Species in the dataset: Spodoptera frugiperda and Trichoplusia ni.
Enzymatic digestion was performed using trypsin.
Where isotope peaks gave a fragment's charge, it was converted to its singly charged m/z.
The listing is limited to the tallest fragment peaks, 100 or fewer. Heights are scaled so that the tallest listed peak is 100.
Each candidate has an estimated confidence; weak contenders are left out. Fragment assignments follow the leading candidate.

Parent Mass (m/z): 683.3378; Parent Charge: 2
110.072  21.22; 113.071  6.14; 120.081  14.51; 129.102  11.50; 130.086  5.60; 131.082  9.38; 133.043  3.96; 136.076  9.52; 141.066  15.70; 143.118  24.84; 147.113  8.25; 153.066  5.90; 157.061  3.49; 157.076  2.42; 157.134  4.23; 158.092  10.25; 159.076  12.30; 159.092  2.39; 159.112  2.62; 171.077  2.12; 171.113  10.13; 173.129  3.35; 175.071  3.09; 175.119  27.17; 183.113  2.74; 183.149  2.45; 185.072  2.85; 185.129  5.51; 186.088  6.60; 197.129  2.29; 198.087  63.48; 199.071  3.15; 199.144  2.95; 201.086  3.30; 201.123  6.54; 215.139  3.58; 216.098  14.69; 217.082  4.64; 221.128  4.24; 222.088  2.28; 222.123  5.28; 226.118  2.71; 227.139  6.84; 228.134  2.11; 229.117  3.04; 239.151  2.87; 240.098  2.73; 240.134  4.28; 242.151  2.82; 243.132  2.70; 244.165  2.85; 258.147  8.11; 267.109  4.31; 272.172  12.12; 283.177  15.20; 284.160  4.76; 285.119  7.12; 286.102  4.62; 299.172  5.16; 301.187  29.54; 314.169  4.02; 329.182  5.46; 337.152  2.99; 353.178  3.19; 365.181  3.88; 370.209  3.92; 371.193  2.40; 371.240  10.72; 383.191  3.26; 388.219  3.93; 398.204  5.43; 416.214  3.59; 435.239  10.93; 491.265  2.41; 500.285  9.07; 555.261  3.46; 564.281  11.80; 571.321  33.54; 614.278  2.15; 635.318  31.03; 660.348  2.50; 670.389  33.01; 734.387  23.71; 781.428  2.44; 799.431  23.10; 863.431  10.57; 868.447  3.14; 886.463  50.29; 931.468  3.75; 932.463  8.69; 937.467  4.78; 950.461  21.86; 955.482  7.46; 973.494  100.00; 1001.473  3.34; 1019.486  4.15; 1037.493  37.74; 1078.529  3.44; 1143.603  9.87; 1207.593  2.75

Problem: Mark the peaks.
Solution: 175.119 -> y1, 435.239 -> y3, 564.281 -> y4, 635.318 -> y5, 734.387 -> y6, 863.431 -> y7, 950.461 -> y8, 1037.493 -> y9, 1207.593 -> y11, 159.076 -> b2, 216.098 -> b3, 329.182 -> b4, 416.214 -> b5, 158.092 -> y1-NH3, 371.240 -> y3-CH4SO, 500.285 -> y4-CH4SO, 571.321 -> y5-CH4SO, 670.389 -> y6-CH4SO, 799.431 -> y7-CH4SO, 886.463 -> y8-CH4SO, 973.494 -> y9-CH4SO, 1019.486 -> y9-H2O, 1143.603 -> y11-CH4SO, 141.066 -> b2-H2O, 198.087 -> b3-H2O, 398.204 -> b5-H2O, 614.278 -> b7-H2O, 131.082 -> a2, 301.187 -> a4, 388.219 -> a5, 240.134 -> int. GLS-H2O, 258.147 -> int. GLS, 314.169 -> int. AEL

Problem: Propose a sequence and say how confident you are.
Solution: GTGLSSEVAELM[Oxidation]R
Confidence: 0.99

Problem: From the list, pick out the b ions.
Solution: b2, b3, b4 and b5.